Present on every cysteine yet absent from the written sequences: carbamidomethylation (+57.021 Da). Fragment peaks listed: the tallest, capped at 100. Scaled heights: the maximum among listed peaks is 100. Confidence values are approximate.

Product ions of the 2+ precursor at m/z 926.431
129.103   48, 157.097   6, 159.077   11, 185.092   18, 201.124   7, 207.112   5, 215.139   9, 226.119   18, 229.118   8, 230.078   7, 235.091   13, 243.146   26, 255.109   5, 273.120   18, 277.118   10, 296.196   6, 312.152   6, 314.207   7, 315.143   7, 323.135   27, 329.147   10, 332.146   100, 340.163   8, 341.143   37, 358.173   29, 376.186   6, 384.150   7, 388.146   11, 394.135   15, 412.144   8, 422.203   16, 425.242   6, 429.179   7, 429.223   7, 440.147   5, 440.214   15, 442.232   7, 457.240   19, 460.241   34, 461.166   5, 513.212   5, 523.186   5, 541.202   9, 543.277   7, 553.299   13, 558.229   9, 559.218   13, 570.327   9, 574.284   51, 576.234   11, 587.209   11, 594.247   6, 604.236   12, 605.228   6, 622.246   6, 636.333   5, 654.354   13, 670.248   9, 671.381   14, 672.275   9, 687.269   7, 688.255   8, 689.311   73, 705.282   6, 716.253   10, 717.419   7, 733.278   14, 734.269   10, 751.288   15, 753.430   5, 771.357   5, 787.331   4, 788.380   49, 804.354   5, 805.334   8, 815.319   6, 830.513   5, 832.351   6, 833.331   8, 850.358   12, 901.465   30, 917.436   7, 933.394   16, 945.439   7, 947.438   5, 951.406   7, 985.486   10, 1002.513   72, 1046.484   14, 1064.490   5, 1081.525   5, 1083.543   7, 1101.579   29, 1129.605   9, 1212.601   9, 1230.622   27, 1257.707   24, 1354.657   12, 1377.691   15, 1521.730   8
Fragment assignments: 235.091 -> y2 +SE, 332.146 -> y3 +P, 460.241 -> y4 +K, 574.284 -> y5 +N, 689.311 -> y6 +D, 788.380 -> y7 +V, 901.465 -> y8 +L, 1002.513 -> y9 +T, 1101.579 -> y10 +V, 1230.622 -> y11 +E, 1377.691 -> y12 +F, 159.077 -> b2 +TG, 273.120 -> b3 +N, 388.146 -> b4 +S(fo), 622.246 -> b6 +SF, 751.288 -> b7 +E, 850.358 -> b8 +V, 951.406 -> b9 +T, 1064.490 -> b10 +L, 442.232 -> y4-H2O, 771.357 -> y7-NH3, 985.486 -> y9-NH3, 1212.601 -> y11-H2O, 255.109 -> b3-H2O, 604.236 -> b6-H2O, 733.278 -> b7-H2O, 734.269 -> b7-NH3, 832.351 -> b8-H2O, 833.331 -> b8-NH3, 933.394 -> b9-H2O, 1046.484 -> b10-H2O, 917.436 -> precursor-H2O(2+), 157.097 -> internal PS-CO, 185.092 -> internal PS, 201.124 -> internal VT, 215.139 -> internal TL, 229.118 -> internal EV, 230.078 -> internal NS(fo), 243.146 -> internal NK, 277.118 -> internal FE, 296.196 -> internal VTL-H2O, 314.207 -> internal VTL, 329.147 -> internal VDN, 358.173 -> internal DNK, 376.186 -> internal FEV, 457.240 -> internal VDNK
Match: TGNS(fo)SFEVTLVDNKPSE - 85%; or TGNSS(fo)FEVTLVDNKPSE - 5%
Modified residues: formylation on S4
Chemical formula: C78H122N20O32
Theoretical neutral mass: 1850.8534 Da
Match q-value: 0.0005

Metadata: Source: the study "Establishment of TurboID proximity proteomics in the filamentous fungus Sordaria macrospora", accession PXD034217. Species sampled: Sordaria macrospora. Experimental condition: material: mycelium; medium: Sordaria Westergaard's medium with 50 nM biotin and 40 mg/L arginine; time: 4 days growth; treatment: biotin boost 10 µM, 30 min; extract: biotin affinity purification (Strep-Tactin). Digestion of the proteins employed trypsin. Measurements were performed with Q Exactive HF as the instrument. Where isotope peaks gave a fragment's charge, it was converted to its singly charged m/z.